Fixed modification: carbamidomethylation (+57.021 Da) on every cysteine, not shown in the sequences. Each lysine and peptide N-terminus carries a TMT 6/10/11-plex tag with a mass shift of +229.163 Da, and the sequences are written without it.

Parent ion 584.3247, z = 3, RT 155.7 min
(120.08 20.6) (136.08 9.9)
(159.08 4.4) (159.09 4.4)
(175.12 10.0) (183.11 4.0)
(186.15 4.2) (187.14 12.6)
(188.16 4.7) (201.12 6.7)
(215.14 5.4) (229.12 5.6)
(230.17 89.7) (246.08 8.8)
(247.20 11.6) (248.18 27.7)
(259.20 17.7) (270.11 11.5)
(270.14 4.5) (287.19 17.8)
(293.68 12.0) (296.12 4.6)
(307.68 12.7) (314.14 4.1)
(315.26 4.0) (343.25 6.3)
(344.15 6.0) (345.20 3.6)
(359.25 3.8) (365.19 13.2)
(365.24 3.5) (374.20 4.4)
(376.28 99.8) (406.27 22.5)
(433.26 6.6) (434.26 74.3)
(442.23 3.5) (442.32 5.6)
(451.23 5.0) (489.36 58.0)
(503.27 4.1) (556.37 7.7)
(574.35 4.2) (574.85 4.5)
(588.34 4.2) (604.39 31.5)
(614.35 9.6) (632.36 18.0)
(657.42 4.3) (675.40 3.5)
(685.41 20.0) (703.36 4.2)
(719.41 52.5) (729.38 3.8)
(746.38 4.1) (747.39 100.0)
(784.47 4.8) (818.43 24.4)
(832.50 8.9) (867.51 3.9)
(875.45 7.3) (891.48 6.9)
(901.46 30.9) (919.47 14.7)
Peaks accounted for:
m/z 120.08: F immonium
m/z 187.14: int. TL-CO
m/z 201.12: int. LD-CO
m/z 215.14: int. TL
m/z 229.12: int. LD
m/z 230.17: intact tag
m/z 259.20: a1
m/z 287.19: b1
m/z 296.12: int. PTD-H2O
m/z 314.14: int. PTD
m/z 344.15: int. LDD
m/z 359.25: y1-NH3
m/z 376.28: y1
m/z 406.27: a2
m/z 434.26: b2
m/z 489.36: y2
m/z 604.39: y3
m/z 614.35: b4-H2O
m/z 632.36: b4
m/z 719.41: y4
m/z 729.38: b5-H2O
m/z 747.39: b5
m/z 818.43: b6
m/z 832.50: y5
m/z 891.48: a7
m/z 901.46: b7-H2O
m/z 919.47: b7
Proposed peptide: GFPTDATLDDIK (99%)
Molecular formula: C73[13C]8H129N15[15N]2O25
Theoretical neutral mass: 1749.9555 Da
Error: -1.8 ppm
Cleavages seen: 10 of 11
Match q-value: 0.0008
Protein match: Lupus La protein (SSB, P05455)
Precursor neutral mass: 1749.952 Da

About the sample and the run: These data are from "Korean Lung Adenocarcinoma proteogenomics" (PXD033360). The sample under study is from Homo sapiens. Sample conditions: material: lung tissue; clinical group: never-smoker lung adenocarcinoma without EGFR or ALK alteration; extract: tryptic peptides, high-pH reversed-phase fraction, global proteome; fraction: 12. Digestion enzyme: trypsin. Instrument used: Q Exactive. Fragmentation used: HCD.